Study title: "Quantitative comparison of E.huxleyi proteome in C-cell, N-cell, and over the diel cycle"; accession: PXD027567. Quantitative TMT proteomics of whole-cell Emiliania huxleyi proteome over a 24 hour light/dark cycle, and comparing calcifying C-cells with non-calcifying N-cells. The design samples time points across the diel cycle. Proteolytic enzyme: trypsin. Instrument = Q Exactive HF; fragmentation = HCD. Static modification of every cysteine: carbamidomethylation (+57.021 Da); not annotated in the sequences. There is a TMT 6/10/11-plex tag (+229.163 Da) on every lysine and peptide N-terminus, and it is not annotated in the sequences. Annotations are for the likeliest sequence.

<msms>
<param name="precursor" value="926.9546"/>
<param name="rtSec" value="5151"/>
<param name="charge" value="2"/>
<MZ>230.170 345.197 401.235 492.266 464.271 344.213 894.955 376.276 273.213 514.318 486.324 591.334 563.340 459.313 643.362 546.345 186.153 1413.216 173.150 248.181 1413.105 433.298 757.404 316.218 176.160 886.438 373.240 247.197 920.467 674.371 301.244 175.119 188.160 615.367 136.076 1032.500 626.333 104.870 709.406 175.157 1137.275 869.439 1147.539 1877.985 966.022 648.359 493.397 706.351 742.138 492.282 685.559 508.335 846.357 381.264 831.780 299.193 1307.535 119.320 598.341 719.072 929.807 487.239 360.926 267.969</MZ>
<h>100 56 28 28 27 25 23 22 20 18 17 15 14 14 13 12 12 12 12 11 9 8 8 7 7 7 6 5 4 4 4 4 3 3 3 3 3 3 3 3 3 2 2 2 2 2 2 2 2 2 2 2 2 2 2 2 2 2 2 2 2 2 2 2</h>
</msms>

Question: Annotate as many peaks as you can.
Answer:
  136.076 imm Y
  230.170 whole tag
  316.218 a1
  344.213 b1
  373.240 a2
  376.276 y1
  401.235 b2
  459.313 y2-CH4SO
  486.324 a3
  514.318 b3
  546.345 y3-CH4SO
  615.367 a4
  626.333 b4-NH3
  643.362 b4
  709.406 y4-CH4SO
  757.404 b5
  869.439 y5-CH4SO
  894.955 precursor-CH4SO++
  920.467 b6
  1032.500 y6-CH4SO

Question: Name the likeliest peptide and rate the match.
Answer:
#1 NGLENYCYSM(ox)K (99%)

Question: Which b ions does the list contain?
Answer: b1, b2, b3, b4, b5 and b6.